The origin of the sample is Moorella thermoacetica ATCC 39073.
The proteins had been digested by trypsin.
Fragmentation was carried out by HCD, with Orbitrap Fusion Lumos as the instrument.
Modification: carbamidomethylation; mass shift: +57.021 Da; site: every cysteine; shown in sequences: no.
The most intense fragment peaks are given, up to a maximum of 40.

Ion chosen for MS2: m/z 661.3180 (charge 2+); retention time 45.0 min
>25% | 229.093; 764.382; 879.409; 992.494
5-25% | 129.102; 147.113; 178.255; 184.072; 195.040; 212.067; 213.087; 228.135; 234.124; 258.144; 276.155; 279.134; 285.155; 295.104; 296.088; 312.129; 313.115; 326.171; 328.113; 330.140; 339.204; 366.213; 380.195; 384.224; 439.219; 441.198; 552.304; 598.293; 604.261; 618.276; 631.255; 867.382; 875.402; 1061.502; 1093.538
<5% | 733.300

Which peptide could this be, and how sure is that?
NNTIDPDLYEK (confident, 99%)

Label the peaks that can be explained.
129.102 is y1-H2O, 147.113 is y1, 212.067 is b2-NH3, 213.087 is internal-DP, 229.093 is b2, 258.144 is y2-H2O, 276.155 is y2, 312.129 is b3-H2O, 313.115 is b3-NH3, 326.171 is internal-IDP, 328.113 is internal-DPD, 330.140 is b3, 439.219 is y3, 441.198 is internal-IDPD, 552.304 is y4, 618.276 is internal-PDLYE, 764.382 is y6, 879.409 is y7, 992.494 is y8, 1093.538 is y9

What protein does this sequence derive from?
Citrate synthase (Moth_1122, Q2RJF3), residues 17 to 27; number of other genes with the same peptide: 2.

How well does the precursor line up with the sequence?
Theory gives m/z 661.3172; the error is then +1.3 ppm.

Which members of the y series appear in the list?
y1, y2, y3, y4, y6, y7, y8 and y9.

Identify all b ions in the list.
b2 and b3.